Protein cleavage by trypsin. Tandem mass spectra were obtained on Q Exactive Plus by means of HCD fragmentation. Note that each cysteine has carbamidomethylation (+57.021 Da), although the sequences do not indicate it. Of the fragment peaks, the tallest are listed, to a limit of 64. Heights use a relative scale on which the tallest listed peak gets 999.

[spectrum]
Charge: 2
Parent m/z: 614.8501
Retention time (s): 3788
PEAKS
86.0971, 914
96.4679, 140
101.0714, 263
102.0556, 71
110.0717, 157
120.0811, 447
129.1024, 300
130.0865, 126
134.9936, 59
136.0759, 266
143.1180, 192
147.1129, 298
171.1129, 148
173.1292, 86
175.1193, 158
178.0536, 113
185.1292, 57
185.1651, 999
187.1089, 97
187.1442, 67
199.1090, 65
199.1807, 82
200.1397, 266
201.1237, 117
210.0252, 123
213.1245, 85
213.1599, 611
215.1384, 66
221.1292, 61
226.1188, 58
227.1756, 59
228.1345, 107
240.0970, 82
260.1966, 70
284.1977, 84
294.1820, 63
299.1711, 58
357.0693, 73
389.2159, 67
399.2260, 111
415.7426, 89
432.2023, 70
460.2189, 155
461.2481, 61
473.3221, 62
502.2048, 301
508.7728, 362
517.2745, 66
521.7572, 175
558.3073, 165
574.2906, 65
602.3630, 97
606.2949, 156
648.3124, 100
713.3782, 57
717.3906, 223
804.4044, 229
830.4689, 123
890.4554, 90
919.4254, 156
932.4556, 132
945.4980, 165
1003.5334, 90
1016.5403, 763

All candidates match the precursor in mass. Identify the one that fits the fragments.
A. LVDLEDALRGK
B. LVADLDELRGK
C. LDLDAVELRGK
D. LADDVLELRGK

LVADLDELRGK, listed as B. The number of matched b and y ions is 6 for A, 13 for B, 4 for C and 5 for D.

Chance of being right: 0.99
Peak annotations:
185.1651  a2
86.0971  immonium L/I
1016.5403  y9
213.1599  b2
508.7728  y9(2+)
129.1024  y1-H2O
147.1129  y1
717.3906  y6
143.1180  int(VA-CO)
945.4980  y8
558.3073  y10(2+)
171.1129  int(VA)
130.0865  y1-NH3
830.4689  y7
399.2260  b4
602.3630  y5
187.1089  y2-NH3
415.7426  y7(2+)
284.1977  b3
102.0556  immonium E
473.3221  y4